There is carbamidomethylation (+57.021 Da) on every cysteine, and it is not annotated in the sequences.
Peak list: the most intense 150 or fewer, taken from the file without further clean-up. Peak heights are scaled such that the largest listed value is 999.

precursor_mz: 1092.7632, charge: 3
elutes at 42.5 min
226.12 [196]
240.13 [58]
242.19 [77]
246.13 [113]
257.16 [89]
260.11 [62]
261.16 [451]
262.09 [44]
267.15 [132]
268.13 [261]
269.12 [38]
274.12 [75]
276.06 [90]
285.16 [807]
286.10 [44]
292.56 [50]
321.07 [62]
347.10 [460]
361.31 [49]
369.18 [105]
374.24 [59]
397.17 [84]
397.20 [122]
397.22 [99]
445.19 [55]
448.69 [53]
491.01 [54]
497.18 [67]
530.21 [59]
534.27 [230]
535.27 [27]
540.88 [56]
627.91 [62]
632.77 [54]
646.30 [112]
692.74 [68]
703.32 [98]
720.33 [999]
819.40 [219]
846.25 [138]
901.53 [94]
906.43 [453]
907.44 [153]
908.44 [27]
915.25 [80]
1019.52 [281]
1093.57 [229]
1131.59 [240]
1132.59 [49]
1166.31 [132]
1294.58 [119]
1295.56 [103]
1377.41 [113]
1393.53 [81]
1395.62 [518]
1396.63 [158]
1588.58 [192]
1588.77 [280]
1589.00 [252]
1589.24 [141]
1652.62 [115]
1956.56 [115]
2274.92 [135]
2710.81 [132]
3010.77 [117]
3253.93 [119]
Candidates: {"NAVCCSDGEHCCPNGYTCDLSVGECIKN": "probable, 90%"}
Modified residues: only the fixed ones
Chemical formula: C127H198N40O50S6
Theoretical neutral mass: 3275.2505 Da
Explained intensity: 56%
Cleavages seen: 11 of 27
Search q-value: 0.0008
Protein: Putative granulin (A0A3Q0KSR3)
Location: 325-352
Order not shown by the fragments: N1-V3, C5-Y16, C18-D19, G23-E24, K27-N28
Marked peaks:
261.16: y2
374.24: y3
534.27: y4
720.33: y6
819.40: y7
906.43: y8
1019.52: y9
1294.58: y11
1395.62: y12
285.16: b3
445.19: b4
267.15: b3-H2O
268.13: b3-NH3
257.16: a3
242.19: internal-IK
246.13: internal-CI-CO
260.11: internal-VC
262.09: internal-TC
269.12: internal-PNG
274.12: internal-CI
276.06: internal-CD
321.07: internal-CC
347.10: internal-GEC
535.27: y4 13C
1396.63: y12 13C

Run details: Origin (species): Schistosoma mansoni. Sample details: material: esophageal fragment; time: adult, 45 days after mouse infection. Proteolysis: trypsin.